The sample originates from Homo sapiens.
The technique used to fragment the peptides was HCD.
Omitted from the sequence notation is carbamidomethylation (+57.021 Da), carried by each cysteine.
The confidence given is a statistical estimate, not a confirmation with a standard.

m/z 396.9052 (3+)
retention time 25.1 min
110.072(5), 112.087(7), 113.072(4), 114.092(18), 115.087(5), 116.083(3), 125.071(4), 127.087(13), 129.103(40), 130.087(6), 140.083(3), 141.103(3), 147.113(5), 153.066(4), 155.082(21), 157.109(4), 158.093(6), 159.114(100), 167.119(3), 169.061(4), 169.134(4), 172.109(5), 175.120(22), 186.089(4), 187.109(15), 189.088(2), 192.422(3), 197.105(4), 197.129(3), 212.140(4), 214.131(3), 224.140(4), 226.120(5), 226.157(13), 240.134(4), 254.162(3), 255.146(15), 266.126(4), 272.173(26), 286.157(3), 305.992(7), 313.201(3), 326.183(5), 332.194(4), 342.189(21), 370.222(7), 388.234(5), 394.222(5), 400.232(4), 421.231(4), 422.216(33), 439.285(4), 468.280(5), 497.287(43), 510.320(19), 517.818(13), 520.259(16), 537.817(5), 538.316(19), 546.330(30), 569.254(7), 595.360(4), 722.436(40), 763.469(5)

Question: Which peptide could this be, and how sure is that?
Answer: PGVGRPKPQPR, confident

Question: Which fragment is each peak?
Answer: 112.09 = imm R-17; 127.09 = a2; 155.08 = b2; 157.11 = y1-18; 158.09 = y1-17; 175.12 = y1; 226.16 = a3; 254.16 = y2-18; 255.15 = y2-17; 272.17 = y2; 313.20 = VGR internal; 370.22 = GVGR internal; 400.23 = y3; 468.28 = y8^2; 497.29 = y4; 517.82 = y9^2; 537.82 = y10-17^2; 546.33 = y10^2; 722.44 = y6

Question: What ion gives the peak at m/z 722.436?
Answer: That's y6 at m/z 722.436, in other words the last 6 residues (PKPQPR), charge 1+.